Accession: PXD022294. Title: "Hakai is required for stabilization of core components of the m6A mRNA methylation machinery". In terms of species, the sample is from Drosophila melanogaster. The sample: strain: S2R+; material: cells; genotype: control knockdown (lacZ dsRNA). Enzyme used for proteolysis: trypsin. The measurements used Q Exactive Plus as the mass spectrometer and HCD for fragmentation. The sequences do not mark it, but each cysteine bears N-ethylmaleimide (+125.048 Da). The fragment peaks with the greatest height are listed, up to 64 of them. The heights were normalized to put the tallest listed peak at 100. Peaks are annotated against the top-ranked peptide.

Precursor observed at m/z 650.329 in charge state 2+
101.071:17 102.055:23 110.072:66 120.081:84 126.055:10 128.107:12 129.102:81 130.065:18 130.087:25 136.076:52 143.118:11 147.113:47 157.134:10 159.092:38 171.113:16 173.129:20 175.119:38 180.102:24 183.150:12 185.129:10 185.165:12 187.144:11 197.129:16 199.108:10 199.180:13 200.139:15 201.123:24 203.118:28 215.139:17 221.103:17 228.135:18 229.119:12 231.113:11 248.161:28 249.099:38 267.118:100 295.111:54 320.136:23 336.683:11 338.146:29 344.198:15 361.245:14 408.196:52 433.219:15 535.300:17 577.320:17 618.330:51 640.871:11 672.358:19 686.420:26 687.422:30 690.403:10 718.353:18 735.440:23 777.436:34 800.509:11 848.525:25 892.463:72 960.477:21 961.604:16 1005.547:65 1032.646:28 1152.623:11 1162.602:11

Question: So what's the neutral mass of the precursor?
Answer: Multiplying (m/z − 1.00728) by 2 gives a neutral mass of 1298.643 Da.

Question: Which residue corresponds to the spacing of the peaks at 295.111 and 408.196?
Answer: Gap: 113.085 | Match: leucine or isoleucine (L/I) | Residue mass: 113.084

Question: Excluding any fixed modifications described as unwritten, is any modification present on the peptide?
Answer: Yes, the peptide has oxidation on M1.

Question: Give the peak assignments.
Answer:
  147.113 y1+ +K
  248.161 y2+ +T
  361.245 y3+ +I
  577.320 y5+ +SE
  690.403 y6+ +L
  777.436 y7+ +S
  892.463 y8+ +D
  1005.547 y9+ +L
  1152.623 y10+ +F
  295.111 b2+ +M(ox)F
  408.196 b3+ +L
  129.102 y1-H2O+
  130.087 y1-NH3+
  231.113 b2-CH4SO+
  344.198 b3-CH4SO+
  267.118 a2+
  618.330 parent-CH4SO++
  102.055 imm. E
  120.081 imm. F

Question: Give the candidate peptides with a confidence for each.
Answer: M(ox)FLDSLSEITK, 99%

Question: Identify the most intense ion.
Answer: The peak at m/z 267.118 is a2+: the first 2 residues (MF), charge 1+, minus CO.

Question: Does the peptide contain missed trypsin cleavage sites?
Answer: It has none.

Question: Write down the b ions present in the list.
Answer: b2 and b3.